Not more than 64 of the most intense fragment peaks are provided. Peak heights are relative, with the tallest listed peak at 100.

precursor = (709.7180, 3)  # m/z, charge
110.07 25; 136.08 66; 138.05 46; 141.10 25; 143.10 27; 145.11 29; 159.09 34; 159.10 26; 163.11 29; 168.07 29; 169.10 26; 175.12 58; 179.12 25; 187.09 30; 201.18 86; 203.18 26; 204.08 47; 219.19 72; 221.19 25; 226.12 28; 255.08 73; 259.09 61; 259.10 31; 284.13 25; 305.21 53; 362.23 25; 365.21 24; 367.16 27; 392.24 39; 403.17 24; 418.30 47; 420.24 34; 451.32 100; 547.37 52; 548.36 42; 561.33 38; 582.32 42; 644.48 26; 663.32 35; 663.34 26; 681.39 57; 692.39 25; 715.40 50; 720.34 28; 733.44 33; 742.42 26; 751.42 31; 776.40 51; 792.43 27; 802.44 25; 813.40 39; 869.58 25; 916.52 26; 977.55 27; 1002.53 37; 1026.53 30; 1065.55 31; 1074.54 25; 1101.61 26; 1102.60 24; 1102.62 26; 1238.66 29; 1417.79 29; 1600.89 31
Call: [+304.2054]-YNVLM[+15.9949]IADEIQTGLAR, 55% / [+304.2054]-SRPNNSSNHLNRNRR via the M+1 peak, 5%
Precursor neutral mass: 2126.132 Da
Labelled peaks, taking the likeliest candidate: imm Y = 136.08; y1 = 175.12; b3 = 681.39; b2 = 582.32; y9 = 1002.53

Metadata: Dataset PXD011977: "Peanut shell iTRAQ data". Sample: Arachis hypogaea. The sample: run type: fraction series; material: shell; extract: high-pH reversed-phase peptide fraction; itraq channels: mixed treatment conditions. The protein sample was treated with trypsin for digestion. Data acquired on TripleTOF 5600.